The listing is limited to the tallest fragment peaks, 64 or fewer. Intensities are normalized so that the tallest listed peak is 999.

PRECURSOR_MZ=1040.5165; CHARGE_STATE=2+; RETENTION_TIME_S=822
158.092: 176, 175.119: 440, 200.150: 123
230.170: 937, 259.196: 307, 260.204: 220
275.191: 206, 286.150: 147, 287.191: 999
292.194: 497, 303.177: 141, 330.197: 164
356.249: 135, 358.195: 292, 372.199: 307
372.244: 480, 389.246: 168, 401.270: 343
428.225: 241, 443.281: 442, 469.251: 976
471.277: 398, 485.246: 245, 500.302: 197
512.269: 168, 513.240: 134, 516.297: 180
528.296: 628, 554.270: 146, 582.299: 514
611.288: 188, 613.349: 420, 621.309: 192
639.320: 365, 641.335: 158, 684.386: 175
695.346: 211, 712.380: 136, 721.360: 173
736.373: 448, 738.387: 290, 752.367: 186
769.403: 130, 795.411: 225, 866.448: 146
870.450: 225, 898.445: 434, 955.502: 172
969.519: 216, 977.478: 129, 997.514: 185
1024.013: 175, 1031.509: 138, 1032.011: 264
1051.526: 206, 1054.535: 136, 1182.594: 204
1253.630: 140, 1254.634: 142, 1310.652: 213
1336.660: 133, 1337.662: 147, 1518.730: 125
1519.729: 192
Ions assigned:
158.092	y1-NH3
175.119	y1
230.170	tag ion
259.196	a1
286.150	y3-NH3
287.191	b1
303.177	y3
356.249	a2
443.281	a3
471.277	b3
500.302	a4
528.296	b4
684.386	a6
712.380	b6
769.403	b7
870.450	a8
898.445	b8
969.519	a9
997.514	b9
1031.509	precursor-H2O 2+
1032.011	precursor-NH3 2+
1054.535	b10
1182.594	b11
1253.630	b12
1254.634	b12 iso1
1310.652	b13
1518.730	b15-H2O
1519.729	b15-NH3
Top hit: (+229.16)-GPSGPSGEVGQAGP(+15.99)P(+15.99)GP(+15.99)AGAR (confidence 70%)
Precursor neutral mass: 2079.018 Da

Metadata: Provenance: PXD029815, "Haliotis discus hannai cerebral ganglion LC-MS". The sample material stems from Haliotis discus hannai. Sample details: run type: fraction series; material: cerebral ganglion; time of day: 00:00 (group D) and 12:00 (group L) mixed in TMT set. Protease: trypsin. Fragmentation: HCD; instrument: LTQ FT.